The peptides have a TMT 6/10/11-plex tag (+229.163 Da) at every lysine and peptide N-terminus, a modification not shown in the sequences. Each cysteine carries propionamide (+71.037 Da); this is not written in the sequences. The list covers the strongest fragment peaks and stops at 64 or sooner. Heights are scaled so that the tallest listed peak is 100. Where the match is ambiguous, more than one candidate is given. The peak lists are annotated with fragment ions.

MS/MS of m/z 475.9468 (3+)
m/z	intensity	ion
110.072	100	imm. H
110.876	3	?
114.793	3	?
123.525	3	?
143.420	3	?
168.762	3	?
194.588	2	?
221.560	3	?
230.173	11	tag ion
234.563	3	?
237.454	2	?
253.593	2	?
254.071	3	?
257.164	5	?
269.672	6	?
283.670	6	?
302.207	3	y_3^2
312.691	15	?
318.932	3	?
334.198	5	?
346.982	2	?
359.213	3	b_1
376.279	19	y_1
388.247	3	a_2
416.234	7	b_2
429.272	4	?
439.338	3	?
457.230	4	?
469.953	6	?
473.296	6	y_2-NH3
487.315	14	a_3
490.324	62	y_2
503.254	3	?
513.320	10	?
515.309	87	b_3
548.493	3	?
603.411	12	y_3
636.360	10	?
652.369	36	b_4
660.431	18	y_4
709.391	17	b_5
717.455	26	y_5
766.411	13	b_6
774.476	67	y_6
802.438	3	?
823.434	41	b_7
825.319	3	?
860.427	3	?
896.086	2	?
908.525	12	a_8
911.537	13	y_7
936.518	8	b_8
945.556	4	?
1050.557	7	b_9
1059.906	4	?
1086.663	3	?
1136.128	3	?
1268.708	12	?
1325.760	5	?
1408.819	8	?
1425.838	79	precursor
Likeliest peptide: EGVHGGGLNK 99%
Precursor error: +3.1 ppm | Cleavages seen: 9 of 9 | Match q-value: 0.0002 | Species: Mus musculus | Measured neutral mass: 1424.819 Da | Residues whose order the peaks leave open: none

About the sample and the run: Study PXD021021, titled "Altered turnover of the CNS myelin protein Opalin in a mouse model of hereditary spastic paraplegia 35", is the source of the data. The sample comes from Mus musculus. For digestion, trypsin was used. The data come from LTQ Orbitrap Velos. Charge deconvolution was applied to those fragments whose charge was readable.